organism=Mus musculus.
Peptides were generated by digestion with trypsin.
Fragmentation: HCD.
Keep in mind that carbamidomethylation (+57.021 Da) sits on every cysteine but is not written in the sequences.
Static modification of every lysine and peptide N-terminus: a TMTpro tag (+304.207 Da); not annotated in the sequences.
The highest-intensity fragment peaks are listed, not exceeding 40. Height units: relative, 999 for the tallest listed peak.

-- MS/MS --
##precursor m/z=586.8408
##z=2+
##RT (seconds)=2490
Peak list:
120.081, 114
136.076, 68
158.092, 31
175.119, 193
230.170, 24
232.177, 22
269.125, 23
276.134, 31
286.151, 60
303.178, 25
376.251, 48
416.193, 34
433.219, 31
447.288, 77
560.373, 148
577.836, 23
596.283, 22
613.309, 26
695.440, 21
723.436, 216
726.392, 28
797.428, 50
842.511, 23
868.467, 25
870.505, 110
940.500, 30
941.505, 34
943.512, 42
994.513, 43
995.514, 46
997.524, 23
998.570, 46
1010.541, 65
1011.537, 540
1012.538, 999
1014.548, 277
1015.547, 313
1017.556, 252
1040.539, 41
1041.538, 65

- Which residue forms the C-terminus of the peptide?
  The residue is arginine (R).

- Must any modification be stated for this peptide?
  No modification to report.

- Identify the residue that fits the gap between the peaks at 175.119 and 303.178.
  The gap amounts to 128.059; the matching residue is glutamine (Q) at residue mass 128.059.

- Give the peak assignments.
  175.119: y1; 303.178: y2; 613.309: y4; 726.392: y5; 797.428: y6; 376.251: b1; 447.288: b2; 560.373: b3; 723.436: b4; 870.505: b5; 998.570: b6; 158.092: y1-NH3; 286.151: y2-NH3; 433.219: y3-NH3; 596.283: y4-NH3; 695.440: a4; 842.511: a5; 577.836: precursor-H2O^2; 120.081: Imm-F; 136.076: Imm-Y

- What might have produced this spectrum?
  AALYFQR 99%

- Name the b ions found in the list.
  b1, b2, b3, b4, b5 and b6.